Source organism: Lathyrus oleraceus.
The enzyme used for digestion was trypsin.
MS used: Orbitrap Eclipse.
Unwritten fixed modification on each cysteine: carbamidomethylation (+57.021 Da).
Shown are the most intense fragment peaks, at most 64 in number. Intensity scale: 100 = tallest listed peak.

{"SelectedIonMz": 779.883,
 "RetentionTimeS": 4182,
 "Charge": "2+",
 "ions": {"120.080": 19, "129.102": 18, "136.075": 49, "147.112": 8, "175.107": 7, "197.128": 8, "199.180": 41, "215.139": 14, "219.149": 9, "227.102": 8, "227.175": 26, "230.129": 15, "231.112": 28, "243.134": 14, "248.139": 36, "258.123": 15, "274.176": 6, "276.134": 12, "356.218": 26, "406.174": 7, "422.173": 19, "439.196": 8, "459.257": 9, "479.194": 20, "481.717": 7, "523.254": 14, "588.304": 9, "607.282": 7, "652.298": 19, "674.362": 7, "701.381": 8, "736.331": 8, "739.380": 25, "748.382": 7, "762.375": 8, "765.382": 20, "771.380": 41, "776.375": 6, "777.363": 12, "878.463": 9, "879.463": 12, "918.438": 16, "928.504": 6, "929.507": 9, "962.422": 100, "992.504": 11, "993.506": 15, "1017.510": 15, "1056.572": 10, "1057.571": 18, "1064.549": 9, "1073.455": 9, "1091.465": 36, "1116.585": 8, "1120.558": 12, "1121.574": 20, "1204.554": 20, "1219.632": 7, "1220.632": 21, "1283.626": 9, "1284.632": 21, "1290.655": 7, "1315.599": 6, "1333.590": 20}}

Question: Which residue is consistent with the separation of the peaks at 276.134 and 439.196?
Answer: A residue mass of 163.063, that of tyrosine (Y), matches the observed gap of 163.062.

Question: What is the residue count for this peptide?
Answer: Residues: 13.

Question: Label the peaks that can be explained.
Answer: 147.11 y1+, 523.25 y4+, 652.30 y5+, 765.38 y6+, 878.46 y7+, 992.50 y8+, 1120.56 y10+, 1283.63 y11+, 276.13 b2+, 439.20 b3+, 129.10 y1-H2O+, 459.26 y4-CH4SO+, 701.38 y6-CH4SO+, 928.50 y8-CH4SO+, 1056.57 y10-CH4SO+, 1219.63 y11-CH4SO+, 258.12 b2-H2O+, 422.17 b3-NH3+, 479.19 b4-NH3+, 776.38 b7-H2O+, 248.14 a2+, 356.22 int. LLE, 406.17 int. YGAN, 120.08 imm. F, 136.08 imm. Y

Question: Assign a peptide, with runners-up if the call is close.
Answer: QFYGANLLEM[Oxidation]QTK 0.99

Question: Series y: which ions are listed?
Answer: y1, y4, y5, y6, y7, y8, y10 and y11.

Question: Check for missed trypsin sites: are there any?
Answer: None.

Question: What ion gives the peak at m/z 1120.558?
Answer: At m/z 1120.558: y10+, corresponding to the last 10 residues (GANLLEMQTK), charge 1+.